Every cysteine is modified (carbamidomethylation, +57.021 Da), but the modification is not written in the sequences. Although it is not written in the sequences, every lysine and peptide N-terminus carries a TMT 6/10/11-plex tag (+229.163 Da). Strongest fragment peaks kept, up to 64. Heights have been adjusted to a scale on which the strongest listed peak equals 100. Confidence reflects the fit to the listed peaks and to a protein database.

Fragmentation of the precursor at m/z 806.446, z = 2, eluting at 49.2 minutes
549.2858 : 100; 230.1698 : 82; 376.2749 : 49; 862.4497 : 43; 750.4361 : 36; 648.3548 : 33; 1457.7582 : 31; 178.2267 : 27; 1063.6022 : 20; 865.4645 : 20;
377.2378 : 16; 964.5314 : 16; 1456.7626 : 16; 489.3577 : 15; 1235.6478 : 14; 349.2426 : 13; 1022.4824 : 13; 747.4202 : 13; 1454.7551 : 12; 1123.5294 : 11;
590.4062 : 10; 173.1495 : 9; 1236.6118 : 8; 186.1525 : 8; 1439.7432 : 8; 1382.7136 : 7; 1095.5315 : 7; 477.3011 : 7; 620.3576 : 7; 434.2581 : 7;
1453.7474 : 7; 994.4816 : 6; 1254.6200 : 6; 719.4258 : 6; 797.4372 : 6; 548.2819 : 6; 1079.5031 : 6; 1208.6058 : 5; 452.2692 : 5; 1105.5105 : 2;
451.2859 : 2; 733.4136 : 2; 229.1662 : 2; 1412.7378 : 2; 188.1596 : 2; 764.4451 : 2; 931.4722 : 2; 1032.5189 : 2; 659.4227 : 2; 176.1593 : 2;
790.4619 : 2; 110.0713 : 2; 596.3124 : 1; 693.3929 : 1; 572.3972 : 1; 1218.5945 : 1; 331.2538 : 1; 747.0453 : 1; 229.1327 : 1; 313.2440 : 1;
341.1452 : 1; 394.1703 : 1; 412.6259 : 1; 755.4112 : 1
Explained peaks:
230.1698 tag ion
349.2426 a_1
376.2749 y_1
377.2378 b_1
434.2581 b_2
489.3577 y_2
549.2858 b_3
572.3972 y_3-H2O
590.4062 y_3
620.3576 a_4
648.3548 b_4
719.4258 a_5
733.4136 y_4-NH3
747.4202 b_5
750.4361 y_4
797.4372 p-H2O++
862.4497 b_6
865.4645 y_5
964.5314 y_6
994.4816 a_7
1022.4824 b_7
1063.6022 y_7
1095.5315 a_8
1105.5105 b_8-H2O
1123.5294 b_8
1218.5945 b_9-H2O
1235.6478 y_9
1236.6118 b_9
Rank 1: FGDVVDCTLK
How sure: 99%
Mods: only the fixed ones; Calculated monoisotopic mass: 1610.8744 Da; Explained intensity: 74%; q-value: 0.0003; Neutral mass: 1610.877 Da; Stretches of unproven order: none

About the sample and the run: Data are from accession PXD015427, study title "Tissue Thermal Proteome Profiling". Organism(s): Rattus norvegicus. Proteolysis was carried out with trypsin. Recorded with HCD fragmentation (instrument: Q Exactive).